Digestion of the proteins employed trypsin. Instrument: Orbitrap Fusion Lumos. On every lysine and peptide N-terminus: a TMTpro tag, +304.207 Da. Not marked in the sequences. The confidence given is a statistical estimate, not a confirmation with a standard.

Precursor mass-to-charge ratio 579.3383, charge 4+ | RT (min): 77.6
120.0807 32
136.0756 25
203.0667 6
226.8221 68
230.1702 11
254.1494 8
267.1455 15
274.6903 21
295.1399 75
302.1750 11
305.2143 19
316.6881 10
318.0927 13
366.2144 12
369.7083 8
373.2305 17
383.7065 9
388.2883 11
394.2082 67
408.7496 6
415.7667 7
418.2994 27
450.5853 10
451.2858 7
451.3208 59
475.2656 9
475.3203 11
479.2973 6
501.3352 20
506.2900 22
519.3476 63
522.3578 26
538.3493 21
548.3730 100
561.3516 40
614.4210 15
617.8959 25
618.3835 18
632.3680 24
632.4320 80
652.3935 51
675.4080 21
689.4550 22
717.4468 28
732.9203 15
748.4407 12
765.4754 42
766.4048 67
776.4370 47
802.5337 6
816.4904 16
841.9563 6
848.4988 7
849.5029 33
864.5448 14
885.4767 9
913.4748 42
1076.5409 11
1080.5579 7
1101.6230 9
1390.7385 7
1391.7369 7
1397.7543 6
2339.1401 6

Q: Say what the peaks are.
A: [(305.21, "intact tag"), (318.09, "int SDD"), (418.30, "b1+"), (501.34, "b2-H2O+"), (519.35, "b2+"), (561.35, "y7++"), (614.42, "b3-H2O+"), (617.90, "y8++"), (632.43, "b3+"), (675.41, "y9++"), (732.92, "y10++"), (776.44, "y11++"), (841.96, "y12++"), (1080.56, "b7+")]

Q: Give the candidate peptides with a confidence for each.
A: LTLMSDDLTNVTVKR, 99%
Another precursor seems to contribute: GSGPYFYLPK [z=3] - y1+ 451.32, b3+ 506.29, y2+ 548.37, b5+ 766.40, b6+ 913.47, b7+ 1076.54